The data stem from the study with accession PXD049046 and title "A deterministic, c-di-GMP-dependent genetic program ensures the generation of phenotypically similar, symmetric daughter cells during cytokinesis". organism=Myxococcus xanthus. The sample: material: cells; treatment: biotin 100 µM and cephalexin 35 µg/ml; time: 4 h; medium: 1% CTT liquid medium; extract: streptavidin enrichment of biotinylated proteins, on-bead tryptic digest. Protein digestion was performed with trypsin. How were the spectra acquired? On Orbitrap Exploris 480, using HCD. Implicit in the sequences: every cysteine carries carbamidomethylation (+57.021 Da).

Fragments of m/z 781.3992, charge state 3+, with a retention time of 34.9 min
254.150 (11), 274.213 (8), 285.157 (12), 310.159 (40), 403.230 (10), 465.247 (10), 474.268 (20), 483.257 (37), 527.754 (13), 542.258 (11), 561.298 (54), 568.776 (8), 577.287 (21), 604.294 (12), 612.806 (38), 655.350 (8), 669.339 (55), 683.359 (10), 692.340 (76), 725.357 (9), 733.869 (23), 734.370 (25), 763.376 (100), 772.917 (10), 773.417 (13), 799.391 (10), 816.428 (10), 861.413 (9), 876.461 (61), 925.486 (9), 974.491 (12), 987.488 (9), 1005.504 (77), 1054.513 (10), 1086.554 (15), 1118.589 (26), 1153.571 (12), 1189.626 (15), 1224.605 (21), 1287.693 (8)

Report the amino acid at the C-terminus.
It is arginine (R).

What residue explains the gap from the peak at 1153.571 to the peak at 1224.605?
Spacing 71.034 -> alanine (A), residue mass 71.037.

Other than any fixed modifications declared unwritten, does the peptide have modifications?
Yes, it carries biotinylation on K8.

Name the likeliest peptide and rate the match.
1) AVNQEKEK(+226.08)AIELAMSAVER [high]

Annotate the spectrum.
b3: 285.157
y3: 403.230
y4: 474.268
b5: 542.258
y5: 561.298
b8-NH3 2+: 568.776
b8 2+: 577.287
b9-NH3 2+: 604.294
b9 2+: 612.806
int. KEK(+226.08)A: 683.359
y6: 692.340
b11-NH3 2+: 725.357
b11 2+: 733.869
b11 2+ 13C: 734.370
y7: 763.376
b7: 799.391
y8: 876.461
y9-H2O: 987.488
y9: 1005.504
y10: 1118.589
b8: 1153.571
y11: 1189.626
b9: 1224.605

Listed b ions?
b3, b5, b7, b8, b9 and b11.

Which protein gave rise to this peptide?
Protein RecA 2 (recA2, P48292), residues 2 to 20 (not unique: other genes encoding it, 1).

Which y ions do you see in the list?
y3, y4, y5, y6, y7, y8, y9, y10 and y11.

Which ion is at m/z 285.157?
The peak at m/z 285.157 is assigned to b3, which represents the first 3 residues (AVN), charge 1+.